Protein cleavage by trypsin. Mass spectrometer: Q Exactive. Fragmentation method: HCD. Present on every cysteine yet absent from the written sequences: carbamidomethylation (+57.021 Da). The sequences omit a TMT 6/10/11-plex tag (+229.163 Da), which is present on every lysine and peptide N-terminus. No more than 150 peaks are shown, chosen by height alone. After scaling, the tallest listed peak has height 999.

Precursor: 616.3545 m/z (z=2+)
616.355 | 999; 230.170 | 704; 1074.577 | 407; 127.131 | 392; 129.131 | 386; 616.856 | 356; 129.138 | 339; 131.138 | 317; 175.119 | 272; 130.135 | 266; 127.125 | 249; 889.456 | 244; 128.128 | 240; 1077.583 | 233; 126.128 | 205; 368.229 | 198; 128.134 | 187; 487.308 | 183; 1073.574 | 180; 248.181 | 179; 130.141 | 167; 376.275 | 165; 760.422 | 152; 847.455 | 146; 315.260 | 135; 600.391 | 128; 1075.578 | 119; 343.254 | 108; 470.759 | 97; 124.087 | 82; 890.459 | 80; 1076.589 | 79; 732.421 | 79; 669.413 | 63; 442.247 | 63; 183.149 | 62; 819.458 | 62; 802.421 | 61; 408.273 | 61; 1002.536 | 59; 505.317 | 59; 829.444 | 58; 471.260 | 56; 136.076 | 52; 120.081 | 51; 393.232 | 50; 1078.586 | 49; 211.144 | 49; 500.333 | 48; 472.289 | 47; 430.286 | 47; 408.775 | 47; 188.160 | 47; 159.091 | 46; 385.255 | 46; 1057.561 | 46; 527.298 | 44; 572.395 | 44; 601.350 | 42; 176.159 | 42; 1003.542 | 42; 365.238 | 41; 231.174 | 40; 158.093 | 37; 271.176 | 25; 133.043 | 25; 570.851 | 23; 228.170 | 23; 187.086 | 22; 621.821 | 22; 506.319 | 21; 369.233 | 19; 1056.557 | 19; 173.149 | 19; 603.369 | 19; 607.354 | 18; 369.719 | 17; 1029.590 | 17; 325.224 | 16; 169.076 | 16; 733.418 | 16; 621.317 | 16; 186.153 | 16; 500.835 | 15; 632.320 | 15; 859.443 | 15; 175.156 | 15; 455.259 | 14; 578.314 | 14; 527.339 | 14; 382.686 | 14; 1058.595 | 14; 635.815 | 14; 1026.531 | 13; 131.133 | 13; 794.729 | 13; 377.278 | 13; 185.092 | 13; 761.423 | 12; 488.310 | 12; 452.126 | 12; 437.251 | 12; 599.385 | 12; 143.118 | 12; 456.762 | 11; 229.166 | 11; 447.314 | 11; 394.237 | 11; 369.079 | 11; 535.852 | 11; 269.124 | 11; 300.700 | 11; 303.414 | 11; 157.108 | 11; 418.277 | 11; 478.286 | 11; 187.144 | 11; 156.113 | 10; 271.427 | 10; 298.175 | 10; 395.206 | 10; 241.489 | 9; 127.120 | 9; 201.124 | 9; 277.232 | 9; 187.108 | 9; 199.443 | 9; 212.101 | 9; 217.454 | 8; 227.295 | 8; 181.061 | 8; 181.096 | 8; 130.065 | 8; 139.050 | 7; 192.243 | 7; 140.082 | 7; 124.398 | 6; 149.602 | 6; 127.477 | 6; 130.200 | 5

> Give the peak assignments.
126.128 → reporter
127.120 → reporter
127.125 → reporter
127.131 → reporter
128.128 → reporter
128.134 → reporter
129.131 → reporter
129.138 → reporter
130.135 → reporter
130.141 → reporter
131.133 → reporter
131.138 → reporter
133.043 → immonium C(cam)
157.108 → y1-H2O
158.093 → y1-NH3
175.119 → y1
230.170 → cleaved tag
231.174 → cleaved tag 13C
271.176 → y2-NH3
298.175 → internal-SPL
315.260 → a1
343.254 → b1
368.229 → y3-NH3
369.233 → y3-NH3 13C
385.255 → y3
430.286 → b2
455.259 → y4-NH3
472.289 → y4
487.308 → b3
488.310 → b3 13C
572.395 → a4
600.391 → b4
607.354 → precursor-H2O 2+
616.355 → precursor 2+
616.856 → precursor 2+ 13C
632.320 → y5
760.422 → b5
761.423 → b5 13C
802.421 → y7
819.458 → a6
829.444 → b6-H2O
847.455 → b6
889.456 → y8
890.459 → y8 13C

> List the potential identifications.
#1 ISGICSPLR - 0.99

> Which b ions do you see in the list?
b1, b2, b3, b4, b5 and b6.

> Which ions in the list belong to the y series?
y1, y3, y4, y5, y7 and y8.

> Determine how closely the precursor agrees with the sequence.
The error is -1.0 ppm relative to the theoretical m/z of 616.3551.

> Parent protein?
Leucine-rich repeat serine/threonine-protein kinase 2 (LRRK2, Q5S007), residues 1119 to 1127.